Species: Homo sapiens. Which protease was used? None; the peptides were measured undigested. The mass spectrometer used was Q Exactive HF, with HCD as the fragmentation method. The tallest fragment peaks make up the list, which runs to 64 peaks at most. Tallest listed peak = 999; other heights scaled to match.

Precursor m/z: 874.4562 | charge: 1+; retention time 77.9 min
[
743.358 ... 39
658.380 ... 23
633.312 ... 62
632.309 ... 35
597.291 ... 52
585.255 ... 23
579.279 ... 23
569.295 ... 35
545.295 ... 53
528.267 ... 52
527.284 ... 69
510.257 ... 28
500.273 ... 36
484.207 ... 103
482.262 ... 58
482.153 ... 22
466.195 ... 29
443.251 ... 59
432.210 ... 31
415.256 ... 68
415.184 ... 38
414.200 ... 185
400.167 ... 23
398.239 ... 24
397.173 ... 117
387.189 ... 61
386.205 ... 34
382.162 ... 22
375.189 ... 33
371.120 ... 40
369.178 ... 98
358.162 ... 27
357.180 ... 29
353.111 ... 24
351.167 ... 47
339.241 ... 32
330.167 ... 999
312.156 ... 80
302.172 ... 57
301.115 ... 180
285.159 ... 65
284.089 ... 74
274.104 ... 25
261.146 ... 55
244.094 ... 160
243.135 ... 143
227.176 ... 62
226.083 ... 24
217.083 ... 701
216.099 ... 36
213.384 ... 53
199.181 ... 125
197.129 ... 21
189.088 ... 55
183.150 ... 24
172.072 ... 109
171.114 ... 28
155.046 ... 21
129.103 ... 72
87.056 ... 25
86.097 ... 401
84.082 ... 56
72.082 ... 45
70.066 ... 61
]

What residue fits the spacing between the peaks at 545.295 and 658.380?
Here the gap is 113.085, a match for leucine or isoleucine (L/I) with its residue mass of 113.084.

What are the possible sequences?
SELIGNEL
Confidence in the match: near certain

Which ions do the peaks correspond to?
[(86.097, "immonium L/I"), (87.056, "immonium N"), (171.114, "IG internal"), (172.072, "GN internal"), (189.088, "a2"), (199.181, "LI-CO internal"), (216.099, "NE-CO internal"), (217.083, "b2"), (226.083, "NE-H2O internal"), (227.176, "LI internal"), (243.135, "y2-H2O"), (244.094, "NE internal"), (261.146, "y2"), (285.159, "IGN internal"), (301.115, "GNE internal"), (302.172, "a3"), (330.167, "b3"), (357.180, "y3-H2O"), (375.189, "y3"), (398.239, "LIGN internal"), (414.200, "y4-H2O"), (415.184, "y4-NH3"), (415.256, "a4"), (432.210, "y4"), (443.251, "b4"), (482.262, "b5-H2O"), (500.273, "b5"), (527.284, "y5-H2O"), (528.267, "y5-NH3"), (545.295, "y5"), (597.291, "b6-NH3"), (658.380, "y6"), (743.358, "b7")]

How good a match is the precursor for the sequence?
Error in ppm: +5.2 (calculated m/z 874.4516).

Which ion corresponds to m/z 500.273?
The signal at m/z 500.273 is annotated b5: the first 5 residues (SELIG), charge 1+.

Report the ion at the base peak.
The ion b3 accounts for m/z 330.167: the first 3 residues (SEL), charge 1+.